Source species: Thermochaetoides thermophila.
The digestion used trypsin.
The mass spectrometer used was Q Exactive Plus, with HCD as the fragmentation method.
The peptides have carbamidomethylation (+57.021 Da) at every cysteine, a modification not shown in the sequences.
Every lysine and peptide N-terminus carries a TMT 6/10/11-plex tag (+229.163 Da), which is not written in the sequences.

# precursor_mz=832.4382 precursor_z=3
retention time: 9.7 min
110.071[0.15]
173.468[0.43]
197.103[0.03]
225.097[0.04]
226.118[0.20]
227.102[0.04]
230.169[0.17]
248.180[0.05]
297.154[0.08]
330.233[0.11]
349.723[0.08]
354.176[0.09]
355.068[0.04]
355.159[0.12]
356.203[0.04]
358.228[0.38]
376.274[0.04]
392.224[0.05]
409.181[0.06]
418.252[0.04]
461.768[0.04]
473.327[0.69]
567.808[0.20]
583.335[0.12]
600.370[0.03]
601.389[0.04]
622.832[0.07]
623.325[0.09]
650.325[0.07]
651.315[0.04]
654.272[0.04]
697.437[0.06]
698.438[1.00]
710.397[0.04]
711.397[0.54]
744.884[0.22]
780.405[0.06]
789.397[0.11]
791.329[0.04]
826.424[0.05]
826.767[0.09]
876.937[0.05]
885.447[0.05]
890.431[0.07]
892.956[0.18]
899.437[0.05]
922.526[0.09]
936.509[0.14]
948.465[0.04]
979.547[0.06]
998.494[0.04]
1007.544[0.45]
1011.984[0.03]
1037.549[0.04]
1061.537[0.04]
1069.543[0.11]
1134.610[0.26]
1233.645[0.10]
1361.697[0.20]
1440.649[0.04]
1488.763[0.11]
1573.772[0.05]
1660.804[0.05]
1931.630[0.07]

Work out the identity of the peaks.
376.274 = y1 | 473.327 = y2 | 601.389 = y3 | 698.438 = y4 | 349.723 = y4++ | 418.252 = y5++ | 922.526 = y6 | 461.768 = y6++ | 1037.549 = y7 | 1134.610 = y8 | 567.808 = y8++ | 1488.763 = y11 | 744.884 = y11++ | 780.405 = y12++ | 892.956 = y14++ | 1069.543 = y17++ | 358.228 = b1 | 583.335 = b3 | 711.397 = b4 | 936.509 = b6 | 1007.544 = b7 | 1233.645 = b9 | 1361.697 = b10 | 1573.772 = b12 | 1660.804 = b13 | 899.437 = b14++ | 1011.984 = b16++ | 622.832 = y9-H2O++ | 623.325 = y9-NH3++ | 948.465 = y15-NH3++ | 890.431 = b14-H2O++ | 330.233 = a1 | 979.547 = a7 | 826.767 = p-NH3+++ | 197.103 = internal SH-CO | 225.097 = internal SH | 226.118 = internal PQ | 227.102 = internal PE | 297.154 = internal PQA | 354.176 = internal PQQ | 355.159 = internal PEQ | 650.325 = internal PQQPQA | 654.272 = internal PEQPDS | 110.071 = imm. H | 230.169 = cleaved tag

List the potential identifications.
QPQQPQAPEQPDSHPQPK
Confidence in the match: 99%